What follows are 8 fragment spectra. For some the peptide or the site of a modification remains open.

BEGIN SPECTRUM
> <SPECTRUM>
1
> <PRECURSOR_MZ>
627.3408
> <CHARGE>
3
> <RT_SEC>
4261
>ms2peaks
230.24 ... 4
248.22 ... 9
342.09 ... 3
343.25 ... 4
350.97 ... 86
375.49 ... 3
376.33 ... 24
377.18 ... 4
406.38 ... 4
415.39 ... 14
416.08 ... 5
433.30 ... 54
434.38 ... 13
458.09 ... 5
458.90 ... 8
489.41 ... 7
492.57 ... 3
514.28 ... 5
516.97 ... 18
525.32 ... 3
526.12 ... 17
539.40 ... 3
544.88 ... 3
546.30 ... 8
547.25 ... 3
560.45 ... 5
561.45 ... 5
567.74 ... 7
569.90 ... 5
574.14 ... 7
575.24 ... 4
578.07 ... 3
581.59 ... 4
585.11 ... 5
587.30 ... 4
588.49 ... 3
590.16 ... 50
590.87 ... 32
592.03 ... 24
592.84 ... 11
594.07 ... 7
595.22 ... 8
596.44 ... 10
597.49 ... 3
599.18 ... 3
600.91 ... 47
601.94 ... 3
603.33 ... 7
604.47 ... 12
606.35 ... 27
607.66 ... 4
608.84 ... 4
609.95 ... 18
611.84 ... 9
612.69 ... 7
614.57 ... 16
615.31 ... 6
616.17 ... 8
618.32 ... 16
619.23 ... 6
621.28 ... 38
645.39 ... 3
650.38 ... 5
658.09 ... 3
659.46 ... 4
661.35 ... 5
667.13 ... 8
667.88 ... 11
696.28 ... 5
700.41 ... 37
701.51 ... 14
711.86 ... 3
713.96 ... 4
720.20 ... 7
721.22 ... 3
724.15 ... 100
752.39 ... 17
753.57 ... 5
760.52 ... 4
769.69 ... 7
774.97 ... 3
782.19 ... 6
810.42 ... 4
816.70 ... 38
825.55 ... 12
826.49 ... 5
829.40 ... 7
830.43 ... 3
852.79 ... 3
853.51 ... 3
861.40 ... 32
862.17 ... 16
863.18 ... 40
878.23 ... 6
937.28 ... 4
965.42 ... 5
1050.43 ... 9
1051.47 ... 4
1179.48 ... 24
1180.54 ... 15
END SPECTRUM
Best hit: [TMT6plex]-TTDSDTSIEPGLGK[TMT6plex] selected as M+1
Match probability: 0.99
Cleavages seen: 8 of 13; Organism: Mus musculus
Ion assignments:
724.15 → b12++ or y12++
350.97 → y5++
433.30 → y2
590.16 → b9++
621.28 → precursor-H2O+++
700.41 → y5
606.35 → a4
376.33 → y1
1179.48 → b9
516.97 → b8-H2O++
752.39 → b13++
526.12 → b8++
614.57 → y10-H2O++
1180.54 → b9 isotope
415.39 → y6++ or y2-H2O
701.51 → y5 isotope
434.38 → y2 isotope
1050.43 → b8
546.30 → y3
616.17 → b4-H2O
603.33 → y4
829.40 → y6
937.28 → b7
377.18 → y1 isotope
1051.47 → b8 isotope
830.43 → y6 isotope
774.97 → y13++

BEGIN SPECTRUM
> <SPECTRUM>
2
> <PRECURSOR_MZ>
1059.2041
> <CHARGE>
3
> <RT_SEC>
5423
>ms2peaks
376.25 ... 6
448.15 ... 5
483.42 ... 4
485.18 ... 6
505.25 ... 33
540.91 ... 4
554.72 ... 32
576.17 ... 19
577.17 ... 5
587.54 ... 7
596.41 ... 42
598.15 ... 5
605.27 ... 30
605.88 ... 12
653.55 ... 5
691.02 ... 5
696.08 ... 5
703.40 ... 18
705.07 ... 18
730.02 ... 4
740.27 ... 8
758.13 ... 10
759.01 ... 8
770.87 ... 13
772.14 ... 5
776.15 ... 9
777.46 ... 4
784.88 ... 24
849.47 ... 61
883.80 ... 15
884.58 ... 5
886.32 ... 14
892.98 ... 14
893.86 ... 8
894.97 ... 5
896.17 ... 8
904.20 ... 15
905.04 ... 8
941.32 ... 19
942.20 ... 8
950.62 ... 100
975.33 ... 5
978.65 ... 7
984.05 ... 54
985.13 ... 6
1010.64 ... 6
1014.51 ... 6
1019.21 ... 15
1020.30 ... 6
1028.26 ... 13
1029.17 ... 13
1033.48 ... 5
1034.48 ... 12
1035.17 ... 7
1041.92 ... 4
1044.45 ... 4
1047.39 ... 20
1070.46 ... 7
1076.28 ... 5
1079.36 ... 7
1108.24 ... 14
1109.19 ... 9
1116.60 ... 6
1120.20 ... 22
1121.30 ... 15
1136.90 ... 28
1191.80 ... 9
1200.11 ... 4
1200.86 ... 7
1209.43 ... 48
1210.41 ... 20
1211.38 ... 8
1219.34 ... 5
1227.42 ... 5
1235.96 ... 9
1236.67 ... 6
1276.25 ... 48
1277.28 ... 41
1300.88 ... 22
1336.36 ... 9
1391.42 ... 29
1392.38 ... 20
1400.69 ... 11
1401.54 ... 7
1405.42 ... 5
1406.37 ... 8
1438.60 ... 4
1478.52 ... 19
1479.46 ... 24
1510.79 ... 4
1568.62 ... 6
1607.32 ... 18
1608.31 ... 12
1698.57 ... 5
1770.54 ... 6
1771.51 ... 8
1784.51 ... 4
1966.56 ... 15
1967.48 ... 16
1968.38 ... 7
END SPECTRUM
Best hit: [TMT6plex]-AIALC[Carbamidomethyl]HNVTPVYESN[Deamidated]GVTDQAEAEK[TMT6plex]
Match probability: 0.98
Precursor mass error: -0.1 ppm; Cleavages seen: 21 of 24; Organism: Mus musculus
Ion assignments:
950.62 → b15++
849.47 → b13++
984.05 → y16++
1209.43 → b9 or y20++
1276.25 → y10
1277.28 → y10 isotope
505.25 → y2 or b7++
554.72 → b8++
605.27 → b9++
1391.42 → y11
1136.90 → b19++
784.88 → b12++
1300.88 → b22++
1120.20 → y8
1392.38 → y11 isotope
576.17 → y3
1478.52 → y12
941.32 → b15-H2O++
1607.32 → y13
703.40 → b11++
705.07 → y4
1967.48 → y16 isotope
1966.56 → y16
904.20 → y6
1019.21 → y7
1121.30 → y8 isotope
883.80 → b14-H2O++
892.98 → b14++
1108.24 → b8
886.32 → y6-H2O or y14++
1028.26 → b17++
1034.48 → y17++
1608.31 → y13 isotope
1400.69 → b24++
758.13 → b5
1336.36 → b23++
1235.96 → b21++
1109.19 → b8 isotope
776.15 → y5
1191.80 → b20-NH3++ or b20-H2O++
905.04 → y6 isotope
740.27 → b5-H2O or y12++
978.65 → b16++
1568.62 → b12
1020.30 → y7 isotope
485.18 → b3
1770.54 → y14
598.15 → b4
1405.42 → b11
653.55 → b10++
1219.34 → y9
577.17 → y3 isotope
448.15 → b6++
696.08 → y11++
1784.51 → b14

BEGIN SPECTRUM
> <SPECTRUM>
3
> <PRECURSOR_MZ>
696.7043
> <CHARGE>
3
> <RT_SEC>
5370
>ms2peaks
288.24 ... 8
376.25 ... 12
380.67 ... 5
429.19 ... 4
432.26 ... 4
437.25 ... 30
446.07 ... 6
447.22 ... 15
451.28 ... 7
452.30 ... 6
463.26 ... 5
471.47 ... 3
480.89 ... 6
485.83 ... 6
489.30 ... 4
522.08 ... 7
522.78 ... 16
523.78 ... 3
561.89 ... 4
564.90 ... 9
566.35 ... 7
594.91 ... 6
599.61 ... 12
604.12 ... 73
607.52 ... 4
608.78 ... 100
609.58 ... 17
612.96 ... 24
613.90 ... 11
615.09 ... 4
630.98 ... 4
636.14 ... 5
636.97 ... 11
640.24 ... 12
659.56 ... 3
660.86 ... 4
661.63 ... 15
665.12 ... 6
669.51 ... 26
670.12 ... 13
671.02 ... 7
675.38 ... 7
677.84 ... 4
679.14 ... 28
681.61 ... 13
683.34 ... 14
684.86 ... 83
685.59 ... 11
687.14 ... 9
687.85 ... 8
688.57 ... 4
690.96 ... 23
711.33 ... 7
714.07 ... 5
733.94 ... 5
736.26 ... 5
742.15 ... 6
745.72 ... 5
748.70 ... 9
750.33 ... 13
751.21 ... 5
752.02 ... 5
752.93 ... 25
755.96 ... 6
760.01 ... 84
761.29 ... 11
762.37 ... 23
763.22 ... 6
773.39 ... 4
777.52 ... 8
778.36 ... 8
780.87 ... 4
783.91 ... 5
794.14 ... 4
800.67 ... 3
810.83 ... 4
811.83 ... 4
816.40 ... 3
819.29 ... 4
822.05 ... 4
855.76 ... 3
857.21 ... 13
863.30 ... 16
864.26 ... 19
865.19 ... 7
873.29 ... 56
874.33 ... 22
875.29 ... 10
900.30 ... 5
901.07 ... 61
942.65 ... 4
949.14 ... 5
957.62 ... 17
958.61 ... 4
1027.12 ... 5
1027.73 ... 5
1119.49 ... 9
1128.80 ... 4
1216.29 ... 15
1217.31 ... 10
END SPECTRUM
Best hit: [TMT6plex]-NITDSLSTYINANYIR selected as M+1
Match probability: 0.35
Other contenders: [TMT6plex]-NITDSLSTYINAN[Deamidated]YIR (0.35); [TMT6plex]-NITDSLSTYIN[Deamidated]ANYIR (0.30)
The extra dalton could be deamidation or an isotope peak.
Organism: Mus musculus
Ion assignments, assuming the first:
760.01 → b5
873.29 → b6
437.25 → b6++
669.51 → b10++
752.93 → b12-H2O++
612.96 → b9++
874.33 → b6 isotope
863.30 → y7
750.33 → y6
288.24 → y2
751.21 → y6 isotope
636.14 → y5
429.19 → a2

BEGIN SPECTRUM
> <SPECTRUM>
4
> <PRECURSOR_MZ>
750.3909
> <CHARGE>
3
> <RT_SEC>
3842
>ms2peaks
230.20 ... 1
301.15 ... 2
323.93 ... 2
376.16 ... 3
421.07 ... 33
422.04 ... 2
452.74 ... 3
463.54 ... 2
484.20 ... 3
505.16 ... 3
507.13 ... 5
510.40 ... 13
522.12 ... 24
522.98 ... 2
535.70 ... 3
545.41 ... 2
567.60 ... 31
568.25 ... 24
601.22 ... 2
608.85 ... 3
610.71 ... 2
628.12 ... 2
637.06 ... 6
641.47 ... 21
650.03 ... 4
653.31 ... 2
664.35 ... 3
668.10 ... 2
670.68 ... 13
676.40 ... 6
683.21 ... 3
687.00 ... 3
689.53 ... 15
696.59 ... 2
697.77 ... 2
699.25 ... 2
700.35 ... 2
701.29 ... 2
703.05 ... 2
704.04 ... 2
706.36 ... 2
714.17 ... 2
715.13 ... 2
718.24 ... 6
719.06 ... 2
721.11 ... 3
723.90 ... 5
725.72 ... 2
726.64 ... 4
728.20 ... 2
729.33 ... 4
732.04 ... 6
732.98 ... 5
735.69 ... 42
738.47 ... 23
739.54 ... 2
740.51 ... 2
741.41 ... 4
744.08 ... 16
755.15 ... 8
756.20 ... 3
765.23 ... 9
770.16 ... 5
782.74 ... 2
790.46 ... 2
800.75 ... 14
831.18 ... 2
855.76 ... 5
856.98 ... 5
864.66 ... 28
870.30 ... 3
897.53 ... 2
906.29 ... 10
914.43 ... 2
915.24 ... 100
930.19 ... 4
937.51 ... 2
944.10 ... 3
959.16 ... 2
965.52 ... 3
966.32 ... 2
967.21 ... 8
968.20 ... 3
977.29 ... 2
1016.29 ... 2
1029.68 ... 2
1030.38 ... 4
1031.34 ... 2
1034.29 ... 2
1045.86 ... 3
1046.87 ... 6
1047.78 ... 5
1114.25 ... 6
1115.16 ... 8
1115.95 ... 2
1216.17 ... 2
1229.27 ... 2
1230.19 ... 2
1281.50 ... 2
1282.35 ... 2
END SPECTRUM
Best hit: [TMT6plex]-SK[TMT6plex]TEDDFPDSYEK[TMT6plex] selected as M+1
Match probability: 0.99
Cleavages seen: 8 of 12; Organism: Mus musculus
Ion assignments:
567.60 → b6++
641.47 → b7++
744.08 → precursor-H2O+++
689.53 → b8++
510.40 → b5++
967.21 → y6
755.15 → y4
1114.25 → y7
505.16 → y2
756.20 → y4 isotope
968.20 → y6 isotope
870.30 → y5
376.16 → y1
484.20 → y6++
1281.50 → b7
668.10 → y3
1282.35 → b7 isotope

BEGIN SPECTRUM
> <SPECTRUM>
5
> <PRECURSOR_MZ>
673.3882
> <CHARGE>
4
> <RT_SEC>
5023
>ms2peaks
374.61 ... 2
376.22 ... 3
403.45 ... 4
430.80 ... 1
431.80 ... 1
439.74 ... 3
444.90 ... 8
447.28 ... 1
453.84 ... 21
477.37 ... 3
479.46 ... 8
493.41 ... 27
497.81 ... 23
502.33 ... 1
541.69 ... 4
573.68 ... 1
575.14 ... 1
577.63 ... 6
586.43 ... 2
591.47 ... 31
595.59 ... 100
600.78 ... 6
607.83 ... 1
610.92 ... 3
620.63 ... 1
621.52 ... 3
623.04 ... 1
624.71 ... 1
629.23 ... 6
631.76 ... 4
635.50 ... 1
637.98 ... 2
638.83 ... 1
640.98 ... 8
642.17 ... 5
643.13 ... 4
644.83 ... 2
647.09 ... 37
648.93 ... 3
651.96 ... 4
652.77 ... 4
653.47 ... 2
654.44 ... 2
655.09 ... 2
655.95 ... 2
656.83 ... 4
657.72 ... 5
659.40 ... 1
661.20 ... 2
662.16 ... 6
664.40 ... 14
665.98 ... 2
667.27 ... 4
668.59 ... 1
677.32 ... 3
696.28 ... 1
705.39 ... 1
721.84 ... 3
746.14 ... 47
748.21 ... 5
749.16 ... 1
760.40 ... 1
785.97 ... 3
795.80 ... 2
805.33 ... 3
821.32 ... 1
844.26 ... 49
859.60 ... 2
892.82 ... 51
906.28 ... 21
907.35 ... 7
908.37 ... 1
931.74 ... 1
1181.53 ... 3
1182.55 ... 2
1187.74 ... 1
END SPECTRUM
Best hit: [TMT6plex]-SSSGEAGTPPVPIVVEPARPGVK[TMT6plex] selected as M+1
Match probability: 0.99
Cleavages seen: 6 of 22; Organism: Mus musculus
Ion assignments:
595.59 → y15+++
892.82 → y15++
844.26 → y14++
746.14 → y12++
591.47 → y9++ or b11-H2O++
493.41 → b9-H2O++
497.81 → y12+++
906.28 → b8
453.84 → b8++
907.35 → b8 isotope
748.21 → b6
677.32 → b5
805.33 → b7
749.16 → b6 isotope

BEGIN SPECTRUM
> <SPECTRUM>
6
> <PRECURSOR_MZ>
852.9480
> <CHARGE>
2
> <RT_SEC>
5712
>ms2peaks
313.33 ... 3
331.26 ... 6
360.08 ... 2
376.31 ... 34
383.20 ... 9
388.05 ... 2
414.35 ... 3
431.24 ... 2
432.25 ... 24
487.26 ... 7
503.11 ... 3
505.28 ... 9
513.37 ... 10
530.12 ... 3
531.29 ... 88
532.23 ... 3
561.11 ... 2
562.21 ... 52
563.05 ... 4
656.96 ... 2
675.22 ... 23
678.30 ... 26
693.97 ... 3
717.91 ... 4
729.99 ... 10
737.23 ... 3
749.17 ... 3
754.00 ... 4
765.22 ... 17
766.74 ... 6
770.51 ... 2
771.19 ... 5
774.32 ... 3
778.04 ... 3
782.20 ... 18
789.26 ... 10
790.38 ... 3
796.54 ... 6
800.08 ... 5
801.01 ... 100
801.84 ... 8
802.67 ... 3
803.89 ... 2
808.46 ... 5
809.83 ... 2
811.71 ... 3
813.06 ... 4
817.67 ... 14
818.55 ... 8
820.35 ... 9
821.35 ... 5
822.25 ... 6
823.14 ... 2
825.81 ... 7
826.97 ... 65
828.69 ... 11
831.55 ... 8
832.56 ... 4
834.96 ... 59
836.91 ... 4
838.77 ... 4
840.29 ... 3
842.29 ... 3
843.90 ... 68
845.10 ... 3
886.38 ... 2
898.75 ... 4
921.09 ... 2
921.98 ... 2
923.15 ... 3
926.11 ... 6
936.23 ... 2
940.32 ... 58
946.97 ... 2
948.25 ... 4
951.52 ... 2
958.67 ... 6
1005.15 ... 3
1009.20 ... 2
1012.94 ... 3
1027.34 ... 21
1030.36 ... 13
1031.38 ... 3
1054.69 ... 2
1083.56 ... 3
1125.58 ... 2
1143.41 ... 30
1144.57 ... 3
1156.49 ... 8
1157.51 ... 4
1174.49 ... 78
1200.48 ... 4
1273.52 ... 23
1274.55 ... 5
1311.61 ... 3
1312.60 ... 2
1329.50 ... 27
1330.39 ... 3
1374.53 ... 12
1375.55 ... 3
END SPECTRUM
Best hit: [TMT6plex]-TTVFSC[Trioxidation]NLGEK[TMT6plex]
Match probability: 0.90
Precursor mass error: +0.5 ppm; Cleavages seen: 10 of 10; Organism: Mus musculus
Ion assignments:
531.29 → b3
1174.49 → y8
843.90 → precursor-H2O++
940.32 → y6
562.21 → y3
376.31 → y1
1143.41 → b8
1329.50 → b10
678.30 → b4
432.25 → b2
1273.52 → y9
675.22 → y4
1027.34 → y7
765.22 → b5
1030.36 → b7
1374.53 → y10
789.26 → y5
505.28 → y2
1156.49 → y8-H2O
487.26 → y2-H2O
1274.55 → y9 isotope
563.05 → y3 isotope
1200.48 → b9
1375.55 → y10 isotope
790.38 → y5 isotope
1144.57 → b8 isotope
1330.39 → b10 isotope
1031.38 → b7 isotope
532.23 → b3 isotope

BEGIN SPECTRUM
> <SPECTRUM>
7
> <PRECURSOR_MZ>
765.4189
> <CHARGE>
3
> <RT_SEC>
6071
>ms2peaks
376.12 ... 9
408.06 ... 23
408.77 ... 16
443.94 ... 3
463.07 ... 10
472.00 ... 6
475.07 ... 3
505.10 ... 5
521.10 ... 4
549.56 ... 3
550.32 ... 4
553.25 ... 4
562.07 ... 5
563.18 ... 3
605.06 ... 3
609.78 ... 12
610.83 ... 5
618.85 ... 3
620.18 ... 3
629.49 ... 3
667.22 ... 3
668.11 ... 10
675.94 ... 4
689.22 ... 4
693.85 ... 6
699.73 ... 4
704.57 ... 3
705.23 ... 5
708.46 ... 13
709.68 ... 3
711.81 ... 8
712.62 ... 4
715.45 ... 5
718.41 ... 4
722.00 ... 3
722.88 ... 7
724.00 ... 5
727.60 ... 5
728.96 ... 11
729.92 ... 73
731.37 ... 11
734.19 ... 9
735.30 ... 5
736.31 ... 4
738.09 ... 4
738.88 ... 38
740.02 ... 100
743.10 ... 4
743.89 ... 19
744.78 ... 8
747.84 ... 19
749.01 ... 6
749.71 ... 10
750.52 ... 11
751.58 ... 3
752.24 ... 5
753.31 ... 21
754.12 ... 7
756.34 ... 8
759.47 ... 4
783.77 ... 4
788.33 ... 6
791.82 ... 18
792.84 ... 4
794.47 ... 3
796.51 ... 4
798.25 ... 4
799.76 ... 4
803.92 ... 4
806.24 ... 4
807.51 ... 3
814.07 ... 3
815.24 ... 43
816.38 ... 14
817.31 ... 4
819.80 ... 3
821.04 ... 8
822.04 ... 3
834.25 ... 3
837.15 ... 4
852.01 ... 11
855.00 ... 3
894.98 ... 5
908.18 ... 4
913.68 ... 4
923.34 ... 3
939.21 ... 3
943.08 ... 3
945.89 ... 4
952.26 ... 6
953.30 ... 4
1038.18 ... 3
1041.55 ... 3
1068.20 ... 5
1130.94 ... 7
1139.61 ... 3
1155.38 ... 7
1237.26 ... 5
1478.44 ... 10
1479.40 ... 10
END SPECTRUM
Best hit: [TMT6plex]-YSDLLSQSLNQPPASSK[TMT6plex] selected as M+1
Match probability: 0.99
Cleavages seen: 4 of 16
Ion assignments:
740.02 → b11++
815.24 → y6
408.06 → y6++
816.38 → y6 isotope
609.78 → b9-H2O++
1478.44 → b11
463.07 → y2
1479.40 → b11 isotope
376.12 → y1
562.07 → b8++
798.25 → y6-NH3

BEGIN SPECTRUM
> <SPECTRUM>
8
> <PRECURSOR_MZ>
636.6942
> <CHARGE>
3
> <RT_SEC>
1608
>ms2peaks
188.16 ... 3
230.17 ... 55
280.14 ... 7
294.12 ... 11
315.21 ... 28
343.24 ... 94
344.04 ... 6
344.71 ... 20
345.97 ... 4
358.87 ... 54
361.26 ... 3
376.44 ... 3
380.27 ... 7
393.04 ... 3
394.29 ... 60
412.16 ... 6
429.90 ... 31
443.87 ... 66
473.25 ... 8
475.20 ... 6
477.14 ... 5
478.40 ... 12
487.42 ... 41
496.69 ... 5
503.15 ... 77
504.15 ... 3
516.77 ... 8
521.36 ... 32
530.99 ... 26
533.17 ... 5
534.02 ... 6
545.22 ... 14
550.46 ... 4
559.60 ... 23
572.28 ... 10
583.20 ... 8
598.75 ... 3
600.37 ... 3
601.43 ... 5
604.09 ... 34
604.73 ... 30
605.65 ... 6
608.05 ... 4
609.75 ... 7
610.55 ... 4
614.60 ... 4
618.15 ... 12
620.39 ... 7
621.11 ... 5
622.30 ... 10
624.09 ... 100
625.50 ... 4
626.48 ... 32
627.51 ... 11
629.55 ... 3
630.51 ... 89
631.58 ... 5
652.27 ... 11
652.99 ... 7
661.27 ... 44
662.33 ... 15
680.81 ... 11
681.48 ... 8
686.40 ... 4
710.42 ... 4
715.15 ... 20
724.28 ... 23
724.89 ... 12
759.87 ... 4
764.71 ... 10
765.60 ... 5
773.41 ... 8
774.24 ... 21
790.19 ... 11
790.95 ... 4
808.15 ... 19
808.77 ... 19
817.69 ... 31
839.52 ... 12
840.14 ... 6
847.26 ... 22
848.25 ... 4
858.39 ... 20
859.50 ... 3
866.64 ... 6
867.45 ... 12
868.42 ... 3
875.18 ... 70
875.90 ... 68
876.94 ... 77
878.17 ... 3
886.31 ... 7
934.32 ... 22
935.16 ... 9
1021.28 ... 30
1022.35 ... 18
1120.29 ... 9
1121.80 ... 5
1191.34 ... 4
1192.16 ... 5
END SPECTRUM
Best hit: [TMT6plex]-K[TMT6plex]EAVSSGEGGSVSVR selected as M+1
Match probability: 0.99
Cleavages seen: 14 of 14; Organism: Mus musculus
Ion assignments:
624.09 → b8++
630.51 → precursor-H2O+++
443.87 → b4++
394.29 → b3++
358.87 → b2++
661.27 → y7
487.42 → b5++
604.09 → y6
817.69 → b13++
1021.28 → y11
530.99 → b6++
724.28 → b11++
559.60 → b7++
934.32 → y10
847.26 → y9
774.24 → b12++
1022.35 → y11 isotope
662.33 → y7 isotope
867.45 → b14++
680.81 → b10++
790.19 → y8
294.12 → b1++
1120.29 → y12
935.16 → y10 isotope
1191.34 → y13
848.25 → y9 isotope
361.26 → y3

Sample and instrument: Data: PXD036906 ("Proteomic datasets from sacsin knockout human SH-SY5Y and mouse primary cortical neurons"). The sample was taken from Mus musculus. Lysates acetone precipitated, reduced, alkylated, trypsin digested, TMT labelled and mixed, high pH reversed-phase fractionated into 24 concatenated fractions; nanoLC C18 on Orbitrap Fusion Lumos in SPS-MS3 mode. The proteins had been digested by trypsin. The method of fragmentation was CID. MS2 resolution: low (0.5 m/z tolerance).